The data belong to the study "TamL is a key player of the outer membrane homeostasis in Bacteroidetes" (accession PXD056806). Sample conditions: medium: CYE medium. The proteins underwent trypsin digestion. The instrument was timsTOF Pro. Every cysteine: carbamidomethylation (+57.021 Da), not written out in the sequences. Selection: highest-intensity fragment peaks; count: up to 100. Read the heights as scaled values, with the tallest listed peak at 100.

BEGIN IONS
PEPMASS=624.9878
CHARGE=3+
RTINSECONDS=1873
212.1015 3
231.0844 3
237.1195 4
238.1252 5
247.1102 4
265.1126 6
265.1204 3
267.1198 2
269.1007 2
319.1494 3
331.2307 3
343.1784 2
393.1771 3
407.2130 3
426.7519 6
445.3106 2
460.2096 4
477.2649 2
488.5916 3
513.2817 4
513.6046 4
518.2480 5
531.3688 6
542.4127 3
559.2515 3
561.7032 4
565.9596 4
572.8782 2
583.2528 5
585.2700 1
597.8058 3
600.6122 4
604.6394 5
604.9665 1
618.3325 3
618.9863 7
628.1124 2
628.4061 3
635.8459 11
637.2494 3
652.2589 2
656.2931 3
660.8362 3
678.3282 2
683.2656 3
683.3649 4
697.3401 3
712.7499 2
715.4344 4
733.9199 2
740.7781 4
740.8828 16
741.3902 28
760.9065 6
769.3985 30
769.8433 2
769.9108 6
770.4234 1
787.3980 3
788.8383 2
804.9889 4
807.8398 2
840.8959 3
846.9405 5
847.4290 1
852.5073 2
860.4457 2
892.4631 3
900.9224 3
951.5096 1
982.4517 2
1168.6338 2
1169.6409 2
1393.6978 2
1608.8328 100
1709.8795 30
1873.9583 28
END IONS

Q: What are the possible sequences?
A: YTAGPNTNTTHSPSILAK, probability 99%

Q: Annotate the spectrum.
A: 1608.8328 [y16] | 1709.8795 [y17] | 769.3985 [y15++] | 741.3902 [y14++ isotope] | 740.8828 [y14++] | 618.9863 [p-H2O+++] | 426.7519 [y8++] | 846.9405 [y17-NH3++] | 237.1195 [a2] | 247.1102 [b2-H2O] | 683.3649 [y13-H2O++] | 715.4344 [y7] | 628.4061 [y6] | 265.1204 [b2] | 393.1771 [b4] | 212.1015 [int(PN)] | 331.2307 [y3] | 1169.6409 [y11 isotope] | 477.2649 [y9++] | 852.5073 [y8] | 1168.6338 [y11]

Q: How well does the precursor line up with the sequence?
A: Error +2.0 ppm vs. calculated m/z 624.9865.